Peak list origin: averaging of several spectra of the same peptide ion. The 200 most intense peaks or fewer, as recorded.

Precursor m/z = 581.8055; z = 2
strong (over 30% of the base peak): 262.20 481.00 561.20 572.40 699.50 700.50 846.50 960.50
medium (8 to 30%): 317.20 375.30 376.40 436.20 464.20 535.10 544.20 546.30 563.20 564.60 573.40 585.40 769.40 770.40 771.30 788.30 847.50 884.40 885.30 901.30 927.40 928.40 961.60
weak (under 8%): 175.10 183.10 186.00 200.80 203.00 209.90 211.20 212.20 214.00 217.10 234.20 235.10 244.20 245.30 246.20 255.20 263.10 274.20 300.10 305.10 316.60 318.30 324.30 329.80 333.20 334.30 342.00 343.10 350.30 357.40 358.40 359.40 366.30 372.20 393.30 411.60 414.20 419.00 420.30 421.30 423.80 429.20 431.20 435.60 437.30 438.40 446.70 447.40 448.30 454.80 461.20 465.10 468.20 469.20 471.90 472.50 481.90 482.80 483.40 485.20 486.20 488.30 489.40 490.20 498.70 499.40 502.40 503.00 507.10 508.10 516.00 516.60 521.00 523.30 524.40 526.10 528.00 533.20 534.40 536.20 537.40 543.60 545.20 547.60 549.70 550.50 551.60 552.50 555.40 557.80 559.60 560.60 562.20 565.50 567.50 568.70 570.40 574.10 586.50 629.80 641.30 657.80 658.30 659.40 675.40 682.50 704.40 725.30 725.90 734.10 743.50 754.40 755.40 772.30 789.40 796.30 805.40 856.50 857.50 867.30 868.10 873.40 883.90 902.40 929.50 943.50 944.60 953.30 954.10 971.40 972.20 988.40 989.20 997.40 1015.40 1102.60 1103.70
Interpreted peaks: y2 at 262.20 | b3 at 317.20 | y3 at 375.30 | y3 iso1 at 376.40 | a4 at 436.20 | b4 at 464.20 | b4 iso1 at 465.10 | y8(2+) at 481.00 | y4 at 488.30 | y4 iso1 at 489.40 | y9(2+) at 546.30 | b5-NH3 at 561.20 | b5-NH3 iso1 at 562.20 | parent-H2O(2+) at 572.40 | y5 at 585.40 | y5 iso1 at 586.50 | b6-NH3 at 658.30 | b6-NH3 iso1 at 659.40 | y6 at 699.50 | y6 iso1 at 700.50 | b7-NH3 at 771.30 | b7-NH3 iso1 at 772.30 | b7 at 788.30 | b7 iso1 at 789.40 | y7 at 846.50 | y7 iso1 at 847.50 | b8-NH3 at 884.40 | b8-NH3 iso1 at 885.30 | y8-NH3 at 943.50 | y8-NH3 iso1 at 944.60 | y8 at 960.50 | y8 iso1 at 961.60 | b9-NH3 at 971.40
Best candidate: AMNFNPIISR
Confidence: confident, 99%
Alternatives: none found
Modifications: none
Chemical formula: C51H83N15O14S
Calculated monoisotopic mass: 1161.5965 Da
Backbone bonds with an ion: 8 of 9
From protein: NAD(P)H dehydrogenase [quinone] 1 (NQO1, P15559)
Species: Homo sapiens

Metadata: The sample analysed here came from Homo sapiens. Fragmented using CID. Fragment masses are of low resolution, good to about 0.5 m/z.